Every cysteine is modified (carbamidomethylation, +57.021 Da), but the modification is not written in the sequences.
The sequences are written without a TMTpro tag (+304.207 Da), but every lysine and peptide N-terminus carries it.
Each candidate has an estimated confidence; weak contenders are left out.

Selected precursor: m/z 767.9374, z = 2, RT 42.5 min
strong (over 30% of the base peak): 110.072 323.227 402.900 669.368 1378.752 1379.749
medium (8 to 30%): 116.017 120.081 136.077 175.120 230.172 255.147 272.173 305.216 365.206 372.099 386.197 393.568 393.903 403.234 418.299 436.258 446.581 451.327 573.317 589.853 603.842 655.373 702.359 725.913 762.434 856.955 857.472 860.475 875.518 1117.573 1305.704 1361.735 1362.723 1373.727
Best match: LQESLMSVAPR 99%
Modified residues: only the fixed ones
Elemental formula: C60[13C]7H116N16[15N]2O20S
Calculated mass: 1533.8510 Da
Explained intensity: 19%
Measured neutral mass: 1533.860 Da
Stretches of unproven order: Q2-E3, M6-A9
Peak identities:
- 175.120: y1
- 272.173: y2
- 860.475: y8
- 1117.573: y10
- 418.299: b1
- 762.434: b4
- 875.518: b5
- 255.147: y2-NH3
- 305.216: cleaved tag

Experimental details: Organism: Mus musculus. Proteins were digested with trypsin. Run on Orbitrap Fusion Lumos.